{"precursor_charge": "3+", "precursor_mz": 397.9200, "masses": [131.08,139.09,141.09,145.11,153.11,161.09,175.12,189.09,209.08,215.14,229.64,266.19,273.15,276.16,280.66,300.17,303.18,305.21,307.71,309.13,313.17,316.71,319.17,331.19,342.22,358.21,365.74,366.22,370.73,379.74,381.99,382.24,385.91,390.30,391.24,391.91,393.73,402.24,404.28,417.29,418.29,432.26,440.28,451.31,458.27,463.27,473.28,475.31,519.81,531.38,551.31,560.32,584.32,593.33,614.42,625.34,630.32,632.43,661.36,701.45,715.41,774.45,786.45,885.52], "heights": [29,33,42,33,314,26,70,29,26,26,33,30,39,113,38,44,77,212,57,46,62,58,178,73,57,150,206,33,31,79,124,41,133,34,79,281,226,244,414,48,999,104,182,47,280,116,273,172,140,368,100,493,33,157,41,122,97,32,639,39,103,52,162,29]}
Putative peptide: [iTRAQ8plex]-LITSAVQR (0.90)
Mods: an iTRAQ 8-plex tag on the N-terminus
Formula: C45[13C]7H94N15[15N]O15
Matched intensity: 44%
Species: Phaeodactylum tricornutum
Fragment annotation: 418.29 b_1; 661.36 y_6; 560.32 y_5; 531.38 b_2; 391.91 parent-H2O^3+; 473.28 y_4; 402.24 y_3; 303.18 y_2; 331.19 y_6^2+; 175.12 y_1; 774.45 y_7; 614.42 b_3-H2O; 701.45 b_4-H2O; 280.66 y_5^2+; 390.30 a_1; 632.43 b_3; 189.09 TS internal; 161.09 TS-CO internal; 215.14 IT internal

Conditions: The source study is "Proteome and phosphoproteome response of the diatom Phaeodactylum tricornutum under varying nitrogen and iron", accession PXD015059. The analysed material came from Phaeodactylum tricornutum. The protease used was trypsin. MS used: LTQ Orbitrap Velos.